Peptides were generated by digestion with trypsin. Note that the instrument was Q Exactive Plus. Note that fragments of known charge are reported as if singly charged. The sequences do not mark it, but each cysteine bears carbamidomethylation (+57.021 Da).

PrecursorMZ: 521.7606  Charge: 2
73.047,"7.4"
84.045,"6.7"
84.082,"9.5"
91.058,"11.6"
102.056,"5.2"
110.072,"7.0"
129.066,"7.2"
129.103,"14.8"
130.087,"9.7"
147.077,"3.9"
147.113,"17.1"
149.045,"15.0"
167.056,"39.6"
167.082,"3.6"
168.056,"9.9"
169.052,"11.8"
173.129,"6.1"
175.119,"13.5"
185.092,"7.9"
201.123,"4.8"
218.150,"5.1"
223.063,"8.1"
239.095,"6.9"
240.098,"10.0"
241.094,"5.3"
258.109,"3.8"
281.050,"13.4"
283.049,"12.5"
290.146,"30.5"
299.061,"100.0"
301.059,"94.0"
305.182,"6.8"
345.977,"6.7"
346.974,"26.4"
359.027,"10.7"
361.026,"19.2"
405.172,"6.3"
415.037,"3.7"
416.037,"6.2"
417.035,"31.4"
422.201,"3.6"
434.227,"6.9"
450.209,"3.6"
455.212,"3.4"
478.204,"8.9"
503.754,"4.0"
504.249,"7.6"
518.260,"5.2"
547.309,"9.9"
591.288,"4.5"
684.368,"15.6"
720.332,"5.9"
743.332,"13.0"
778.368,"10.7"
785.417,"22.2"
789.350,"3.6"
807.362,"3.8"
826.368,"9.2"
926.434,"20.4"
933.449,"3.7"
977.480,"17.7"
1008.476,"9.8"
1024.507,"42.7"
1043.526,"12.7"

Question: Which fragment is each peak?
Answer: 147.113: y1, 218.150: y2, 305.182: y3, 434.227: y4, 547.309: y5, 684.368: y6, 785.417: y7, 258.109: b2, 129.103: y1-H2O, 130.087: y1-NH3, 201.123: y2-NH3, 240.098: b2-H2O, 478.204: b4-H2O, 591.288: b5-H2O, 720.332: b6-H2O, 807.362: b7-H2O, 102.056: a1, 84.045: E-H2O immonium, 84.082: K-NH3 immonium, 110.072: H immonium

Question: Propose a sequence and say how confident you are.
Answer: EQTHLESAK - 99%